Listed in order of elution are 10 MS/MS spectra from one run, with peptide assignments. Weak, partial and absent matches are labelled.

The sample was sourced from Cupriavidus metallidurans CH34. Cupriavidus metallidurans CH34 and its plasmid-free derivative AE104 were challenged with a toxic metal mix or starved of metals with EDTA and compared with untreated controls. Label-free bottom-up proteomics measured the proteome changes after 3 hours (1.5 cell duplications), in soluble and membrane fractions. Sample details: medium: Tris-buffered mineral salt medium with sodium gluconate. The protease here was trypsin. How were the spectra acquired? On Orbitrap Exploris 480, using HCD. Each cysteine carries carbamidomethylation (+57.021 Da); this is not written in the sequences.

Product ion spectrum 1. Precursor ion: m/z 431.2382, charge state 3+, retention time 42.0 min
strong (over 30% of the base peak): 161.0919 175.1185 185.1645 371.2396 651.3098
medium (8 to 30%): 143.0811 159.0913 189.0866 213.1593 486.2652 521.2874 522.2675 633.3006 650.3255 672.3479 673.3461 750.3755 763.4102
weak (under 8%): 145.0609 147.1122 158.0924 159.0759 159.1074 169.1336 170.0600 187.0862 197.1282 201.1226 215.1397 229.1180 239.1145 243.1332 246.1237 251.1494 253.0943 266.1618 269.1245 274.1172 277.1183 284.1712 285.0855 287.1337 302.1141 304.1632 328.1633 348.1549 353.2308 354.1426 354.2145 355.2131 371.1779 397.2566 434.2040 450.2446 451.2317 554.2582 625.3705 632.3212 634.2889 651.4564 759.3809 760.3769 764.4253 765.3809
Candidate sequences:
  VTHDTIDLLHK | 0.90
Mods: none | Mass error: -0.3 ppm
Assigned peaks:
147.1122	y1
201.1226	b2
266.1618	y2-H2O
284.1712	y2
397.2566	y3
554.2582	b5
625.3705	y5

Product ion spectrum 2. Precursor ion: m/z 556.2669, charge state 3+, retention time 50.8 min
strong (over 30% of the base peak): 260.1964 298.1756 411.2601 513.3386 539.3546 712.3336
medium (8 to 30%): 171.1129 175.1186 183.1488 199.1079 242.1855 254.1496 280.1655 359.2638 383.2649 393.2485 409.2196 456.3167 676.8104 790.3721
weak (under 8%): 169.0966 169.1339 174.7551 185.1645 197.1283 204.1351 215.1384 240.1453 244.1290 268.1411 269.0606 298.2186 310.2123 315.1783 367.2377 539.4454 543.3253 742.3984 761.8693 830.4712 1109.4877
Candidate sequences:
  SGVASRPIEDMDAYR | 0.90
Mods: none | Mass error: +0.5 ppm
Assigned peaks:
175.1186	y1
244.1290	b3
409.2196	y3
676.8104	y11++
712.3336	y12++
761.8693	y13++
790.3721	y14++
1109.4877	y9

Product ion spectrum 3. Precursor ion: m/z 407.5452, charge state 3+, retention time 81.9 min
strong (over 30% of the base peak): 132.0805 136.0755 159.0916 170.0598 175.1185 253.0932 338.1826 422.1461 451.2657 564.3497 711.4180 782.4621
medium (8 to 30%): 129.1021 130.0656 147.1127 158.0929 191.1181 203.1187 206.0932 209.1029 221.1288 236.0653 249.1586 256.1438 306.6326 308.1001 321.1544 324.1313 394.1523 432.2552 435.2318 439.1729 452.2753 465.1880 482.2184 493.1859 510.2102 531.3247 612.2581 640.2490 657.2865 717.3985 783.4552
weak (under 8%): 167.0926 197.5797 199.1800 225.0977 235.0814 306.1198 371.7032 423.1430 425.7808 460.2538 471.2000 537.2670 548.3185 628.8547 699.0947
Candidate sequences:
  WDHAFLIYR | 0.99
Mods: none | Mass error: -0.0 ppm
Assigned peaks:
136.0755	imm. Y
158.0929	y1-NH3
159.0916	imm. W
175.1185	y1
209.1029	HA internal
225.0977	DH-CO internal
253.0932	DH internal
321.1544	y2-NH3
324.1313	DHA internal
338.1826	y2
439.1729	b3
451.2657	y3
471.2000	DHAF internal
482.2184	a4
510.2102	b4
564.3497	y4
711.4180	y5
782.4621	y6

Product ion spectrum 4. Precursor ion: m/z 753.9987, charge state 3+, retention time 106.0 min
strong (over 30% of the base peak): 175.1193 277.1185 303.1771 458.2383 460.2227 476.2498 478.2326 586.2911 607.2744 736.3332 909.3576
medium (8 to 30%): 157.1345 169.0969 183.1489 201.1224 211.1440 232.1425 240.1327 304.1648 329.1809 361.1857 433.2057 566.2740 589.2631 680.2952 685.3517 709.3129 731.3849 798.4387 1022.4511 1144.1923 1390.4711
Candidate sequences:
  GVFEVMSTGGDSALGGDDFDQR | 0.90
Mods: none | Mass error: -0.3 ppm
Assigned peaks:
175.1193	y1
303.1771	y2
304.1648	b3
329.1809	SALG internal
433.2057	b4
680.2952	y5
909.3576	y8
1022.4511	y9

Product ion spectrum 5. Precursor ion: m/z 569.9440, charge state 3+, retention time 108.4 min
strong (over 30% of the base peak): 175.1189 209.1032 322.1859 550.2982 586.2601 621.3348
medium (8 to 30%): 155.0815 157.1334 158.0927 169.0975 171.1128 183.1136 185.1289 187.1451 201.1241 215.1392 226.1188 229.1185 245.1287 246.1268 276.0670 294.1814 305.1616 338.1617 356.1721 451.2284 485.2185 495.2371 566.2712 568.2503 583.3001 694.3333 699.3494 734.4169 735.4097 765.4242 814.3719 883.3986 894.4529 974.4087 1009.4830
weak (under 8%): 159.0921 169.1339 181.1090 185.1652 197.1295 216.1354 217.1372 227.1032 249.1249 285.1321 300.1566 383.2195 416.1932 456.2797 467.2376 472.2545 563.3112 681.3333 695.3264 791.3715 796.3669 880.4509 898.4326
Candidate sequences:
  HAFETLDCIAVEFR | 0.99
Mods: only the fixed ones | Mass error: +0.9 ppm
Assigned peaks:
157.1334	IA-CO internal
158.0927	y1-NH3
171.1128	AV internal
175.1189	y1
181.1090	a2
185.1289	IA internal
187.1451	TL-CO internal
197.1295	TL-H2O internal
201.1241	LD-CO internal
209.1032	b2
215.1392	TL internal
226.1188	y3++
229.1185	LD internal
276.0670	DC internal
300.1566	AVE internal
305.1616	y2-NH3
322.1859	y2
338.1617	b3-H2O
356.1721	b3
451.2284	y3
485.2185	b4
550.2982	y4
568.2503	b5-H2O
586.2601	b5
621.3348	y5
681.3333	b6-H2O
699.3494	b6
734.4169	y6
796.3669	b7-H2O
814.3719	b7
894.4529	y7
974.4087	b8
1009.4830	y8

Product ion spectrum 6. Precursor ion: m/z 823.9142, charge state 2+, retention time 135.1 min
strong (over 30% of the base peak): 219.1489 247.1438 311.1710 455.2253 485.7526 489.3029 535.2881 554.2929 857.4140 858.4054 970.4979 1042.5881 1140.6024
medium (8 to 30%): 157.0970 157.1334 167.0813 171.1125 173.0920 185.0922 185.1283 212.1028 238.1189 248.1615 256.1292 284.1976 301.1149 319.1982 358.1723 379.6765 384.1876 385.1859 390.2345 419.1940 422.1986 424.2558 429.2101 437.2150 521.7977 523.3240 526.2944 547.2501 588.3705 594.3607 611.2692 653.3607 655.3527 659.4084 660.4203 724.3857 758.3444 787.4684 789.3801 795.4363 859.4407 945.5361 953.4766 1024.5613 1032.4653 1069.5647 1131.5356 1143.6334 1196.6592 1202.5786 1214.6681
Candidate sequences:
  LSMIAVQDWLEGER | 0.90
Mods: none | Mass error: +0.3 ppm
Assigned peaks:
789.3801	y6
1032.4653	y8
1131.5356	y9
1202.5786	y10
Likely co-fragmented peptide: FVGDQPNVIVAIATPSAQAVVAATK [z=3] - b2 247.1438, y2 248.1615, y3 319.1982, y4 390.2345, b4 419.1940, y5 489.3029, b5 547.2501, y6 588.3705, y7 659.4084, b7 758.3444, y8 787.4684, b8 857.4140, y10 945.5361, b9 970.4979, y11 1042.5881, b10 1069.5647, b11 1140.6024, y12 1143.6334, y13 1214.6681

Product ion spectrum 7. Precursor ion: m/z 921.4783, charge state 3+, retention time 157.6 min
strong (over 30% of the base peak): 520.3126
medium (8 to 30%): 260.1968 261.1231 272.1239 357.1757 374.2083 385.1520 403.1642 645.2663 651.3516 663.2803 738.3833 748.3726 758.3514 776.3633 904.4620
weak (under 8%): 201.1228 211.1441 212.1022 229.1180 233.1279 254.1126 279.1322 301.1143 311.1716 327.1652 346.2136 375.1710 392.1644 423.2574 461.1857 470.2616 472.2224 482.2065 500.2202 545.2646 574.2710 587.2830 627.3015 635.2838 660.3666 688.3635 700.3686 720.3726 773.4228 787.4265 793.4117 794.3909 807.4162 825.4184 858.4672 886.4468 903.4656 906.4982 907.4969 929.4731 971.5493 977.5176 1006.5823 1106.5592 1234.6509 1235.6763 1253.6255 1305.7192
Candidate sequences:
  LCIGAEQVFLIGGAQLYAEALPSADR | 0.60
  something unlisted | 0.40
Assigned peaks:
545.2646	y5
807.4162	y16-H2O++
929.4731	y9

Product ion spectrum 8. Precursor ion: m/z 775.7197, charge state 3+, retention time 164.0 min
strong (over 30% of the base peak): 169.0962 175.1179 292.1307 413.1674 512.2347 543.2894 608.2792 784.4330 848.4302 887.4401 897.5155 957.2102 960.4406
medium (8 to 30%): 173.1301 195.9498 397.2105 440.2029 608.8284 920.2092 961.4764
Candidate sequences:
  DPEAVYADVLYQIGALDAM(ox)VR | 0.90
Mods: oxidation on M19 | Mass error: +0.6 ppm
Assigned peaks:
175.1179	y1
397.2105	PEAV internal
413.1674	b4
512.2347	b5
543.2894	y5-CH4SO
784.4330	y8-CH4SO
848.4302	y8
897.5155	y9-CH4SO
960.4406	b9

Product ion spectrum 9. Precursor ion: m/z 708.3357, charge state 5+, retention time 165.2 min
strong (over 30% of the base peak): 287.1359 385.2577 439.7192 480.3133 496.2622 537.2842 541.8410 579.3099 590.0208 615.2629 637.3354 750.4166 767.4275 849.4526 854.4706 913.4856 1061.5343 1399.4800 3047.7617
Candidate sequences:
  RDAHPMAVLTGLVGAMSAFYHDAMDIDDPHQR | 0.60
  something unlisted | 0.40
Assigned peaks:
439.7192	b8++
496.2622	b9++
537.2842	y4

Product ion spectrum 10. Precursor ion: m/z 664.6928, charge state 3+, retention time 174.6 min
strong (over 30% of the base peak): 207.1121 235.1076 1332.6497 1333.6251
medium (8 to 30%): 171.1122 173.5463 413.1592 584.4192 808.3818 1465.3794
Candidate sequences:
  LGGGQFLLLDFSNPASVTR | 0.60
  something unlisted | 0.40
Assigned peaks:
171.1122	b2